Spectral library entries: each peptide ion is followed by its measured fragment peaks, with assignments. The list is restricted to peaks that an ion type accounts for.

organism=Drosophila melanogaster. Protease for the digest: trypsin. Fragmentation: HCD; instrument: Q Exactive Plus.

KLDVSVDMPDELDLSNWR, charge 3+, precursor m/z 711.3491
<peaks>
790.385|999 [y6]
562.274|708 [y4]
888.450|623 [b8]
675.358|585 [y5]
757.409|379 [b7]
342.130|375 [internal-PDE]
903.469|333 [y7]
213.087|309 [internal-PD]
1229.573|283 [b11]
622.800|257 [y10^2]
1244.591|201 [y10]
570.241|192 [internal-PDELD]
1100.529|183 [b10]
475.240|180 [y3]
1147.537|178 [y9]
175.119|171 [y1]
340.187|131 [b3-NH3]
642.385|127 [b6]
1032.514|121 [y8]
456.283|110 [b4]
201.124|106 [internal-LS]
1457.681|100 [b13]
860.453|91 [a8]
229.119|91 [internal-LD]
613.793|90 [y10-H2O^2]
361.198|89 [y2]
302.135|81 [internal-DVS]
870.443|73 [b8-H2O]
543.315|63 [b5]
159.092|55 [imm. W]
357.214|53 [b3]
183.113|52 [internal-LS-H2O]
1014.502|50 [y8-H2O]
</peaks>
Conf.: very strong

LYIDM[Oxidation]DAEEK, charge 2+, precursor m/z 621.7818
<peaks>
136.076|999 [imm. Y]
249.160|987 [a2]
86.097|693 [imm. L/I]
966.409|579 [y8]
277.155|529 [b2]
853.324|443 [y7]
902.411|197 [y8-CH4SO]
129.102|191 [y1-H2O]
147.113|141 [y1]
1129.473|115 [y9]
483.709|112 [y8^2]
738.299|108 [y6]
565.240|88 [y9^2]
789.326|77 [y7-CH4SO]
130.087|68 [y1-NH3]
276.155|60 [y2]
476.236|56 [y4]
258.145|47 [y2-H2O]
591.262|46 [y5]
102.055|46 [imm. E]
</peaks>
Conf.: very strong